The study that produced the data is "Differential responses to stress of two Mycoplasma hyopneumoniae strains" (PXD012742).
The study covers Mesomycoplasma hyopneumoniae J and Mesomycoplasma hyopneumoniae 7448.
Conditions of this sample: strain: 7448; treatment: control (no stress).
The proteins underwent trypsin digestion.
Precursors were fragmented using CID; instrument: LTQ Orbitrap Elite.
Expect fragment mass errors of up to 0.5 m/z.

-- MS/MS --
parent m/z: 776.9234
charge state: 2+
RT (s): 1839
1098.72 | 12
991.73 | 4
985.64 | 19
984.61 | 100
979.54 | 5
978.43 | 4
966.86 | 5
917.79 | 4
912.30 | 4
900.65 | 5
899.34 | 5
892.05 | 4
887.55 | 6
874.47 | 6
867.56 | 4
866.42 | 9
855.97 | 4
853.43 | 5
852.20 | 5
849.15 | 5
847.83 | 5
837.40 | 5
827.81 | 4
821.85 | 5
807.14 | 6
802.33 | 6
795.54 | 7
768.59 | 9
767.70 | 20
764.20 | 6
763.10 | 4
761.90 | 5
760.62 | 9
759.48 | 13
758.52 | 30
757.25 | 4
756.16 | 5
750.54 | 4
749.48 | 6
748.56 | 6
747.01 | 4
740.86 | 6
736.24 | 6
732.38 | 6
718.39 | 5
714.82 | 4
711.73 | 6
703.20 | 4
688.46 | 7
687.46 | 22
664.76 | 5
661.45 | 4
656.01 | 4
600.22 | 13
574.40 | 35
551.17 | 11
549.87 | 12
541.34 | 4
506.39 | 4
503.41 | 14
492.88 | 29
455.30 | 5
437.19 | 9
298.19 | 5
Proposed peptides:
1. [-17.0265]-QLETNPEAIASIKR, probability 99%
Modifications: cyclisation to pyroglutamate on the N-terminus; Theoretical neutral mass: 1551.8257 Da; Matched intensity: 62%; Organism: Mesomycoplasma hyopneumoniae; Neutral mass: 1551.832 Da; Residues the ladder does not order: Q1-E3, S11-R14
Annotation:
ion	m/z
b4-H2O	437.19
b4	455.30
y9(2+)	492.88
y4	503.41
y10(2+)	549.87
b5-H2O	551.17
y5	574.40
y11(2+)	600.22
y6	687.46
y6 13C	688.46
y7	758.52
y7 13C	759.48
prec-H2O(2+)	767.70
b8	866.42
b8 13C	867.56
y8	887.55
b9	979.54
y9	984.61
y9 13C	985.64
y10	1098.72